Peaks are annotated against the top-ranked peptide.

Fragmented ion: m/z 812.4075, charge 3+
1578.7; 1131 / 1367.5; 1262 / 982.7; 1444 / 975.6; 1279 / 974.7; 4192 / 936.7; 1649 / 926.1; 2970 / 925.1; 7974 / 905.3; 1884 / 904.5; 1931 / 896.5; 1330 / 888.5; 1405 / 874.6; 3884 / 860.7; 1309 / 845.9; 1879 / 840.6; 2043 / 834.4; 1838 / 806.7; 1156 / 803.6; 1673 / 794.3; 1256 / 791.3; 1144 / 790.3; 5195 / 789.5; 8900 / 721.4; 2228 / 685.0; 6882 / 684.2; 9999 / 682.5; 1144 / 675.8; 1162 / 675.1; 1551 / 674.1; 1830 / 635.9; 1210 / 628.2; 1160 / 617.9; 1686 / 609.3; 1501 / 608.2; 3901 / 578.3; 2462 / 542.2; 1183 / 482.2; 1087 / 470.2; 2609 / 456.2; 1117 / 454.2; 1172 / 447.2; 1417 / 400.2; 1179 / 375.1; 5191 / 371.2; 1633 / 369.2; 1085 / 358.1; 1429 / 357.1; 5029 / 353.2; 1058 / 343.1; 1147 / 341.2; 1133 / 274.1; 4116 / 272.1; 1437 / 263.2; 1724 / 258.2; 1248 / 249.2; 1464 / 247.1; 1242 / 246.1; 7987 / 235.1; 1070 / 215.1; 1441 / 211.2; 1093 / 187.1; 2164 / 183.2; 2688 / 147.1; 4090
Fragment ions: 272.1: y2 +RP; 400.2: y3 +Q; 578.3: y9++; 635.9: y10++ +D; 1367.5: y11 +P; 684.2: y11++; 789.5: y13++ +PI; 845.9: y14++ +L; 874.6: y15++ +G; 925.1: y16++ +T; 974.7: y17++ +V; 274.1: b2 +C(cam)L; 375.1: b3 +T; 357.1: b3-H2O; 470.2: b4-H2O; 840.6: b8-H2O; 246.1: a2; 806.7: p-H2O+++; 358.1: b3-H2O isotope
Proposed sequence: C(cam)LTIVTGLPIPDHLDC(cam)TEQRP (prob. 99%)
Molecular formula: C104H171N29O34S2; Mass error: +0.9 ppm; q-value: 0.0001; Taxon: Mus musculus; Stretches of unproven order: C1-L2, P9-I10, H13-E18, R20-P21

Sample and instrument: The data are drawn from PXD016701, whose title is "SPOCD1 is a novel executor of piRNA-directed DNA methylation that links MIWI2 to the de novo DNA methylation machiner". Organism of origin: Mus musculus. Recorded for this sample: material: foetal testis; time: embryonic day 16.5; genotype: Spocd1 HA-tagged (Spocd1HA/+); treatment: benzonase; extract: anti-HA immunoprecipitation. Enzyme used for proteolysis: trypsin. The peptide ions were fragmented by HCD; the mass spectrometer was Orbitrap Fusion Lumos. Fragment m/z values are accurate only to about 0.5.